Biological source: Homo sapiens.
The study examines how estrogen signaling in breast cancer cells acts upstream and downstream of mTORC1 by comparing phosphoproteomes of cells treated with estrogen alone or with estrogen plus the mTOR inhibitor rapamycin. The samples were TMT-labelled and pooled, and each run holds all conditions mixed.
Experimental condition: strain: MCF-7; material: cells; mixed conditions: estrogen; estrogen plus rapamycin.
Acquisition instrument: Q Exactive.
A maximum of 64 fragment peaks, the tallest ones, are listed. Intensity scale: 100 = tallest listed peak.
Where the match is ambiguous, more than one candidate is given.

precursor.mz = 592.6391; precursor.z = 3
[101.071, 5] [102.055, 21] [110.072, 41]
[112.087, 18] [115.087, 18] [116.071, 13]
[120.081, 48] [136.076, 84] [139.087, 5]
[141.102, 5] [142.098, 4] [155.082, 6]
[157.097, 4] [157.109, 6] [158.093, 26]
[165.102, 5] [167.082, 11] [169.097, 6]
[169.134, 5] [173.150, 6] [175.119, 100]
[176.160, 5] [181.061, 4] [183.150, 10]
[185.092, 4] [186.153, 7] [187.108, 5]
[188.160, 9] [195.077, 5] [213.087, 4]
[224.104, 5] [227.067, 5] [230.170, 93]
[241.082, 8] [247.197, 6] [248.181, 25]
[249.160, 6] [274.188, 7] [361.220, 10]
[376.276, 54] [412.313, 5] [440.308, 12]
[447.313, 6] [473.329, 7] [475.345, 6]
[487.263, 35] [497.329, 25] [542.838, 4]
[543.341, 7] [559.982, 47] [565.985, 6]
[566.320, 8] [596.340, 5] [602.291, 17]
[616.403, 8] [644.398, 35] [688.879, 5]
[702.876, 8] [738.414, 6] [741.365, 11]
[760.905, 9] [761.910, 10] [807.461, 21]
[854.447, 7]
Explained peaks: [(175.119, "y(1)"), (274.188, "y(2)"), (361.220, "y(3)"), (440.308, "b(2)"), (497.329, "b(3)"), (644.398, "b(4)"), (807.461, "b(5)"), (596.340, "b(8)(2+)"), (157.109, "y(1)-H2O"), (158.093, "y(1)-NH3"), (487.263, "y(5)-H3PO4"), (602.291, "y(6)-H3PO4"), (702.876, "b(11)-H3PO4(2+)"), (412.313, "a(2)"), (616.403, "a(4)"), (559.982, "precursor-H3PO4(3+)"), (169.097, "internal SV-H2O"), (187.108, "internal SV"), (112.087, "immonium R-NH3"), (120.081, "immonium F"), (136.076, "immonium Y"), (230.170, "whole tag")]
Plausible peptides:
  [TMT6plex]-PLGFYIRDGS[Phospho]SVR (0.80)
  [TMT6plex]-PLGFYIRDGSS[Phospho]VR (0.20)
Source protein: Partitioning defective 6 homolog beta (PARD6B, Q9BYG5); Position in protein: 168-180; Taxon: Homo sapiens